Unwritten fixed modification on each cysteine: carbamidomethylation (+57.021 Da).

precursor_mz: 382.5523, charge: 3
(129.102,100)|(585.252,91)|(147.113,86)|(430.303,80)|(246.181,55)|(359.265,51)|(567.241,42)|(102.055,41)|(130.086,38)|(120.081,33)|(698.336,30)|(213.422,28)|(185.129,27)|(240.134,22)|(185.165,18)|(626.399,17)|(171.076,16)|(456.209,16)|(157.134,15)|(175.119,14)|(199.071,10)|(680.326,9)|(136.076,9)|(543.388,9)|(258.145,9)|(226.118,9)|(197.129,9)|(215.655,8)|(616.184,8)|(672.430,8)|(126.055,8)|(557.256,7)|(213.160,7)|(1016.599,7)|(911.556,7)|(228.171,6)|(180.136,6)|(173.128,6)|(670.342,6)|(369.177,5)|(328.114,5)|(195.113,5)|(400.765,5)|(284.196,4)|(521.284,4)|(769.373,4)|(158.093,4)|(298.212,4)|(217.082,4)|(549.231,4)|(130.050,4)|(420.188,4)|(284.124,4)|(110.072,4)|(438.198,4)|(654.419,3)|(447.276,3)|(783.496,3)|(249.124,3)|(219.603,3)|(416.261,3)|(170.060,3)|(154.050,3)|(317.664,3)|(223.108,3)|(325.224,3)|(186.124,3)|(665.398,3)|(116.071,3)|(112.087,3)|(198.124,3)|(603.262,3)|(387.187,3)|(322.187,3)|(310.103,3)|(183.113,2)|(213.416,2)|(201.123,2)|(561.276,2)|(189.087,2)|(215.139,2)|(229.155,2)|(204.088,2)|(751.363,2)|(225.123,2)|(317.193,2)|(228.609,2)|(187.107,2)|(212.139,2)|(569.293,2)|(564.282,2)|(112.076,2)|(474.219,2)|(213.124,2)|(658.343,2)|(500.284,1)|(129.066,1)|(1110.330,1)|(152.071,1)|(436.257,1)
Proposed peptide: ESEKELALVK, probability 99%
Modified residues: none
Formula: C50H88N12O18
Calculated monoisotopic mass: 1144.6340 Da
Mass error: +1.0 ppm
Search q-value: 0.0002
Protein's organism: Homo sapiens
Measured neutral mass: 1144.635 Da
Fragment matches:
m/z 102.055: a1
m/z 129.102: y1-H2O
m/z 130.086: y1-NH3
m/z 147.113: y1
m/z 157.134: internal LA-CO
m/z 180.136: y3++
m/z 185.129: internal LA
m/z 185.165: internal LV-CO
m/z 189.087: a2
m/z 199.071: b2-H2O
m/z 213.160: internal LV
m/z 215.655: y4++
m/z 217.082: b2
m/z 228.171: y2-H2O
m/z 228.609: b4-H2O++
m/z 229.155: y2-NH3
m/z 240.134: internal EK-H2O
m/z 246.181: y2
m/z 258.145: internal EK
m/z 284.196: internal ALV
m/z 298.212: internal LAL
m/z 328.114: b3-H2O
m/z 359.265: y3
m/z 369.177: internal EKE-H2O
m/z 387.187: internal EKE
m/z 400.765: y7++
m/z 430.303: y4
m/z 456.209: b4-H2O
m/z 474.219: b4
m/z 543.388: y5
m/z 585.252: b5-H2O
m/z 603.262: b5
m/z 654.419: y6-H2O
m/z 672.430: y6
m/z 698.336: b6-H2O
m/z 769.373: b7-H2O
m/z 783.496: y7-NH3
m/z 911.556: y8-H2O
m/z 1016.599: y9

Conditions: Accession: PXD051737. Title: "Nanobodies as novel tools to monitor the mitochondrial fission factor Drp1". The biological source of the sample is Homo sapiens. Sample conditions: strain: HEK293; material: cell lysate pull-down (bound fraction); extract: nanotrap immunoprecipitation. Peptides were generated by digestion with trypsin. The data come from Q Exactive HF. Processing: isotope clusters collapsed and converted to charge 1; other peaks left as measured.